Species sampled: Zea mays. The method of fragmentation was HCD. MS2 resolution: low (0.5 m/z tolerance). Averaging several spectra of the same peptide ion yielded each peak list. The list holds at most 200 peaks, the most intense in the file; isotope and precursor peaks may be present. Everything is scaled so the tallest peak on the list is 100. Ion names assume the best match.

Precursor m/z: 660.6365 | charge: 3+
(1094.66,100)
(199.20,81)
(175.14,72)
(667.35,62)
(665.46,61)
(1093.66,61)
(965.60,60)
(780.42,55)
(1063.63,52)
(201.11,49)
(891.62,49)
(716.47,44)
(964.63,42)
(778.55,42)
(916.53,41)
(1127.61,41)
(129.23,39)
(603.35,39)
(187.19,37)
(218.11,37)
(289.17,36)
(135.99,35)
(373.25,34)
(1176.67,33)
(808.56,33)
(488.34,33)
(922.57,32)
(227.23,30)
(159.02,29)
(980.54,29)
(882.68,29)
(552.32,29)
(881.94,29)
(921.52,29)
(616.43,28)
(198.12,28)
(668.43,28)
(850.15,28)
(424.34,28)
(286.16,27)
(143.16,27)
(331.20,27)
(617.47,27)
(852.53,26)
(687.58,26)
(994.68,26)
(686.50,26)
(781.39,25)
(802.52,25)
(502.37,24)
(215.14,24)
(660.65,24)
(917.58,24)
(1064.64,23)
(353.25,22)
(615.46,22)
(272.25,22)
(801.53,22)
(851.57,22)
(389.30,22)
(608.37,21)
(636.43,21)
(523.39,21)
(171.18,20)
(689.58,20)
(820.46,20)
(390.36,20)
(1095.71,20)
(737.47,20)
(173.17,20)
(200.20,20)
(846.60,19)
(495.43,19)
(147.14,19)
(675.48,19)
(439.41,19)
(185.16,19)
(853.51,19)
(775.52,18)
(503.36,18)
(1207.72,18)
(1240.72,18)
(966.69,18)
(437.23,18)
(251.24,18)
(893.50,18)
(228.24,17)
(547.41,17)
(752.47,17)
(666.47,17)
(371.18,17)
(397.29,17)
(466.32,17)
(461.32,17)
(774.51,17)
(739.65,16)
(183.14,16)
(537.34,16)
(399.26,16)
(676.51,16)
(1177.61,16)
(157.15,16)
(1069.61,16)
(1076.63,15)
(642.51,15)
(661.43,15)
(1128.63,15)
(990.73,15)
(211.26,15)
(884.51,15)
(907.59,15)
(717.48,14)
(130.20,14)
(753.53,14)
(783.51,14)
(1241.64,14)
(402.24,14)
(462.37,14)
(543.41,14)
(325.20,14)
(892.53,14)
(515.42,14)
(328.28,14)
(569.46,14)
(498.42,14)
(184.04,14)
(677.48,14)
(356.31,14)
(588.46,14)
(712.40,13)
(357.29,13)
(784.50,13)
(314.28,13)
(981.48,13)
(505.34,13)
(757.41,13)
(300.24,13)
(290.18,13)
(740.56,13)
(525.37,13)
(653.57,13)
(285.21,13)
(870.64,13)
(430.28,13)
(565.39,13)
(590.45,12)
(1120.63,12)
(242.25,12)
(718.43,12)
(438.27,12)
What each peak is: 175.14: y1 +R, 437.23: y3 +M(ox)D, 552.32: y4 +D, 667.35: y5 +D, 780.42: y6 +I, 893.50: y7 +L, 980.54: y8 +S, 1127.61: y9 +F, 1240.72: y10 +L, 689.58: y11^2 +H, 218.11: b2 +GC(cam), 289.17: b3 +A, 502.37: b5 +VN, 603.35: b6 +T, 157.15: y1-H2O, 272.25: y2-H2O, 668.43: y5 M+1, 781.39: y6 M+1, 981.48: y8 M+1, 1128.63: y9 M+1, 1241.64: y10 M+1
Putative peptide: GC(cam)AVNTHLFSLIDDM(ox)DR
Confidence in the match: 99%
Chemical formula: C82H130N24O29S2; Monoisotopic mass: 1978.8877 Da; Intensity explained: 18%; Bonds covered: 13 of 16; Source protein: Pyruvate, phosphate dikinase regulatory protein, chloroplastic (PDRP1, Q195N6); Protein positions: 170-186